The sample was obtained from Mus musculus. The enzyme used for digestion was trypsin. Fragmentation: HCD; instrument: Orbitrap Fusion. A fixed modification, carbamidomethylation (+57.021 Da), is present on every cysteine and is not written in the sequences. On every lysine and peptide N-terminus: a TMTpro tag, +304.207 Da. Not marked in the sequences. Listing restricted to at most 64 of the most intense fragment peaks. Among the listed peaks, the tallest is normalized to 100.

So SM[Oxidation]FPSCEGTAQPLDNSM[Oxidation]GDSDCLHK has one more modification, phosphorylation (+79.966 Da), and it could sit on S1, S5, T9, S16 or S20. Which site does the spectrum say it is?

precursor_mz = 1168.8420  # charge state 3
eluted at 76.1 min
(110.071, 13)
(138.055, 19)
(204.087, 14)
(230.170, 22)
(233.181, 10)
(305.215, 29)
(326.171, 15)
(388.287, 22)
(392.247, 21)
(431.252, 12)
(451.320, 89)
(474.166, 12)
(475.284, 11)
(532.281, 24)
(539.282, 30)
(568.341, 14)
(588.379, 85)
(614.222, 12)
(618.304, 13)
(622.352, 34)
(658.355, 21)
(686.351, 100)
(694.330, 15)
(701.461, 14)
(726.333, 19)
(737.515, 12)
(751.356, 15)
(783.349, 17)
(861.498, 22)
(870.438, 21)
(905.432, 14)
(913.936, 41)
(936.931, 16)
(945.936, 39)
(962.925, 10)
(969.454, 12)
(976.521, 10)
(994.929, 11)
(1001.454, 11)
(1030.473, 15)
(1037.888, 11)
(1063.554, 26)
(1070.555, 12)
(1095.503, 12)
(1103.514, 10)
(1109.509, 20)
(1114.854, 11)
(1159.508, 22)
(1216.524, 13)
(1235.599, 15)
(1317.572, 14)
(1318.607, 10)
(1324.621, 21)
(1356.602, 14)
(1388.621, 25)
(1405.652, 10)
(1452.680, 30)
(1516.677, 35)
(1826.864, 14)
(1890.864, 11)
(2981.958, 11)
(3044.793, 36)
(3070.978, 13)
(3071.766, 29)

Placement on S16 fits y6++ at 532.281, y6 at 1063.554 and y8 at 1235.599; placement on S20 does not. S16 fits b9 at 1317.572, b10 at 1388.621 and b11 at 1516.677; the alternative, T9, fails to. With the modification on S16 there is a fit to b7 at 1159.508, b10 at 1388.621 and b11 at 1516.677; with it on S5 there is not. Site = S16; peptide = SM[Oxidation]FPSCEGTAQPLDNS[Phospho]M[Oxidation]GDSDCLHK.

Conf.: 99%
Assigned peaks:
110.071	imm H
305.215	tag ion
326.171	int(PLD)
392.247	b1
431.252	y4++
451.320	y1
474.166	int(PSCE)
475.284	b2-CH4SO
532.281	y6++
539.282	b2
588.379	y2
618.304	y8++
622.352	b3-CH4SO
658.355	a3
686.351	b3
701.461	y3
726.333	y10-H3PO4++
783.349	y11-H3PO4++
861.498	y4
870.438	b5
945.936	y14-H3PO4++
962.925	y14-CH4SO++
976.521	y5
994.929	y14++
1030.473	b6
1063.554	y6
1159.508	b7
1216.524	b8
1235.599	y8
1317.572	b9
1324.621	b10-CH4SO
1388.621	b10
1452.680	b11-CH4SO
1516.677	b11
1890.864	y14-H3PO4